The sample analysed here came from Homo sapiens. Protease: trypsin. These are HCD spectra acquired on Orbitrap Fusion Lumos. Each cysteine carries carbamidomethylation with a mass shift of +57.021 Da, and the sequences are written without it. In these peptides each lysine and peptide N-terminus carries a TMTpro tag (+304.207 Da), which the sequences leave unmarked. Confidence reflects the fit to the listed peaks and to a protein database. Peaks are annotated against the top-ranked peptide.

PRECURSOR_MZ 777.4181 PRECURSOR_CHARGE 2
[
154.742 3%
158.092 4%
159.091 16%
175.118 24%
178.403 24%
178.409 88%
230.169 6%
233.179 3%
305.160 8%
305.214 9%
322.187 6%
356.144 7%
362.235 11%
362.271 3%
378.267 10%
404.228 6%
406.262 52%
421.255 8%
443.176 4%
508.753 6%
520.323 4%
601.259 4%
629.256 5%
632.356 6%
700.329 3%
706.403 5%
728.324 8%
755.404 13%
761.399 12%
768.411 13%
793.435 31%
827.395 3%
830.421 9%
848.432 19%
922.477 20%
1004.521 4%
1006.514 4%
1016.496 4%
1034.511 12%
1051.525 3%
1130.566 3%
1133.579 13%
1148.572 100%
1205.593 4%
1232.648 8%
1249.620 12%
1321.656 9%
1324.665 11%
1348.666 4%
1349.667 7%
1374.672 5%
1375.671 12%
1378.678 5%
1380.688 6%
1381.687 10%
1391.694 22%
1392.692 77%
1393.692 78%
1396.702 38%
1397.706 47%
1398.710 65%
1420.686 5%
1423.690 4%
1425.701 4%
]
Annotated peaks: 158.092 = y1-NH3; 159.091 = immonium W; 175.118 = y1; 305.160 = y2-NH3; 305.214 = intact tag; 322.187 = y2; 356.144 = internal PEE; 378.267 = a1; 404.228 = y3-NH3; 406.262 = b1; 421.255 = y3; 443.176 = internal PEES; 520.323 = y4; 629.256 = internal PEESW; 632.356 = b3; 706.403 = y5; 728.324 = internal PEESWV; 761.399 = b4; 768.411 = precursor-H2O²⁺; 793.435 = y6; 830.421 = b5-H2O; 848.432 = b5; 922.477 = y7; 1006.514 = a6; 1016.496 = b6-H2O; 1034.511 = b6; 1051.525 = y8; 1130.566 = y9-H2O; 1133.579 = b7; 1148.572 = y9; 1232.648 = b8
Peptide: TPEESWVVFR (confident, 99%)
Modified residues: only the fixed ones | Chemical formula: C66[13C]7H109N15[15N]2O20 | Calculated monoisotopic mass: 1552.8210 Da | Precursor mass error: +0.4 ppm | Intensity explained: 42% | Protein match: Sorting nexin-16 (SNX16, P57768) | Protein positions: 134-143 | Organism: Homo sapiens | Residues whose order the peaks leave open: none